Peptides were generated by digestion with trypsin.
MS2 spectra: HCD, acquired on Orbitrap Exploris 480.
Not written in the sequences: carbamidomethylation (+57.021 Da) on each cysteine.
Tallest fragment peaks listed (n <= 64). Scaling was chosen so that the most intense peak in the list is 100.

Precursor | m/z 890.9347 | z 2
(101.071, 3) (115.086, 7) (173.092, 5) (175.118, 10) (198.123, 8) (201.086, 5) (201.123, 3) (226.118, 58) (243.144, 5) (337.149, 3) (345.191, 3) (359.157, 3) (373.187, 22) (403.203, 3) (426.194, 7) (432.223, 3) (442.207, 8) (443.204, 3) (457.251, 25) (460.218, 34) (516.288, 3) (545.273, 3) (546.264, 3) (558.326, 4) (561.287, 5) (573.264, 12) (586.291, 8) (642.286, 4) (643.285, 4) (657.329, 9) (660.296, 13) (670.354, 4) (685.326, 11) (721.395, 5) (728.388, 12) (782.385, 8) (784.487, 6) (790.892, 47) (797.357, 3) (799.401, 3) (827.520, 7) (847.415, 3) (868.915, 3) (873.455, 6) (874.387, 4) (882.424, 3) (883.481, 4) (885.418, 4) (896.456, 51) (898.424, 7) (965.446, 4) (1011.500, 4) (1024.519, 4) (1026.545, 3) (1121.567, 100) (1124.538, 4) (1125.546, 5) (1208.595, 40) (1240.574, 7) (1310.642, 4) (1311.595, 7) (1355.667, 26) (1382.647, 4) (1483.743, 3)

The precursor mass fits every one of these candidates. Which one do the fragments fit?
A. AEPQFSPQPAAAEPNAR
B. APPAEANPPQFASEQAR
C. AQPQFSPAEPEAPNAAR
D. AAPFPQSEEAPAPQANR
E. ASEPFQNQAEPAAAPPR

Answer: A (AEPQFSPQPAAAEPNAR). Matching b and y ions: 19 for A, 1 for B, 1 for C, 1 for D and 4 for E.

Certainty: 0.99
Fragment annotation: 101.07: imm Q | 173.09: a2 | 175.12: y1 | 198.12: internal-PQ-CO | 201.09: b2 | 226.12: internal-PQ | 373.19: internal-PQF | 426.19: b4 | 457.25: y4 | 460.22: internal-PQFS | 545.27: a5 | 561.29: y11++ | 573.26: b5 | 586.29: y5 | 642.29: b6-H2O | 657.33: y6 | 660.30: b6 | 685.33: internal-PQFSPQ | 782.39: y8-NH3 | 790.89: y15++ | 799.40: y8 | 882.42: prec-NH3++ | 885.42: b8 | 896.46: y9 | 965.45: b9-NH3 | 1024.52: y10 | 1121.57: y11 | 1124.54: b11 | 1208.60: y12 | 1355.67: y13 | 1483.74: y14